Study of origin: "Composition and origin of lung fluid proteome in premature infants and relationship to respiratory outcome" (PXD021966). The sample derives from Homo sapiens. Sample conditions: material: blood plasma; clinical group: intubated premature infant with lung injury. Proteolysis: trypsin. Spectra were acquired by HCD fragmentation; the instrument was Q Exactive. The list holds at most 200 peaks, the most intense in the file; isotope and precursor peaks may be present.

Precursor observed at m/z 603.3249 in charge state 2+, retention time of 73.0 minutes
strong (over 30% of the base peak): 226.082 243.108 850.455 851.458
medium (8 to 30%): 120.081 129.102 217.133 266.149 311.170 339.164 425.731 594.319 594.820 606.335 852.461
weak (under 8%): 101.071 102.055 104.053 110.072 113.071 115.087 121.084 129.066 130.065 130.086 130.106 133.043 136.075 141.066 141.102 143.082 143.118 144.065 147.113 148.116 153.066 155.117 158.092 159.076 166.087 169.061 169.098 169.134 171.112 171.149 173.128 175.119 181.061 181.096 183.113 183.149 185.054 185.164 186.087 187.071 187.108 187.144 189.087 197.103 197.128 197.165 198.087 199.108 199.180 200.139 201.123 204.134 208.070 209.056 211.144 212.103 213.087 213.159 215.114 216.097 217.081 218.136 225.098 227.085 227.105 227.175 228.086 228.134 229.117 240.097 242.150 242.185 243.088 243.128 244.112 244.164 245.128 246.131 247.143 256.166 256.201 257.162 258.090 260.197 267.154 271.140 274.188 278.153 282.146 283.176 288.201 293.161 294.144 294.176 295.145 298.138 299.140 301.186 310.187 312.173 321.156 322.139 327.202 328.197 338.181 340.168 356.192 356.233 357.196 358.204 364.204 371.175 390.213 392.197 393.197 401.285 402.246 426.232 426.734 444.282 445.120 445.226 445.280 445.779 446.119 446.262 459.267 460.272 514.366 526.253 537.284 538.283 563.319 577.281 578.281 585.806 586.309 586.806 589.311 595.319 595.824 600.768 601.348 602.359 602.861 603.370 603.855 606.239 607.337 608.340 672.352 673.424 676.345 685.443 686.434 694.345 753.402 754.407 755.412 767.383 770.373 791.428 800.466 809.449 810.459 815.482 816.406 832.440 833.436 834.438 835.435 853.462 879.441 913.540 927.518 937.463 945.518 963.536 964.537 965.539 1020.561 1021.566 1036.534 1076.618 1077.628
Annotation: y1 at 175.119; y2 at 274.188; y3 at 402.246; y4 at 459.267; y5 at 606.335; y6 at 753.402; y7 at 850.455; y7++ at 425.731; y8 at 963.536; y9 at 1020.561; b1 at 186.087; b2 at 243.108; b3 at 356.192; y2-NH3 at 257.162; y5-NH3 at 589.311; y7-NH3 at 833.436; b2-H2O at 225.098; b2-NH3 at 226.082; b3-H2O at 338.181; b3-NH3 at 339.164; a1 at 158.092; a2 at 215.114; a3 at 328.197; p-H2O++ at 594.319; internal GI-CO at 143.118; internal GI at 171.112; internal IP-CO at 183.149; internal QV-CO at 200.139; internal IP at 211.144; internal PF-CO at 217.133; internal QV at 228.134; internal PF at 245.128; internal FF at 295.145; internal PFF at 392.197; internal PFFGQV at 676.345; immonium Q at 101.071; immonium F at 120.081; immonium F isotope at 121.084; internal PF-CO isotope at 218.136; b2-NH3 isotope at 227.085; b2-NH3 2nd isotope at 228.086; b2 isotope at 244.112; internal PF isotope at 246.131; b3-NH3 isotope at 340.168; b3 isotope at 357.196; internal PFF isotope at 393.197; y7++ isotope at 426.232; y7++ 2nd isotope at 426.734; y4 isotope at 460.272; p-H2O++ isotope at 594.820; p-H2O++ 2nd isotope at 595.319; p-H2O++ 3rd isotope at 595.824; y5 isotope at 607.337; y5 2nd isotope at 608.340; y6 isotope at 754.407; y6 2nd isotope at 755.412; y7-NH3 isotope at 834.438; y7-NH3 2nd isotope at 835.435; y7 isotope at 851.458; y7 2nd isotope at 852.461; y7 3rd isotope at 853.462; y8 isotope at 964.537; y8 2nd isotope at 965.539; y9 isotope at 1021.566
Proposed peptide: [Carbamidomethyl]-QGIPFFGQVR
Match confidence: moderate, 70%
Other possibilities: none
Precursor neutral mass: 1204.635 Da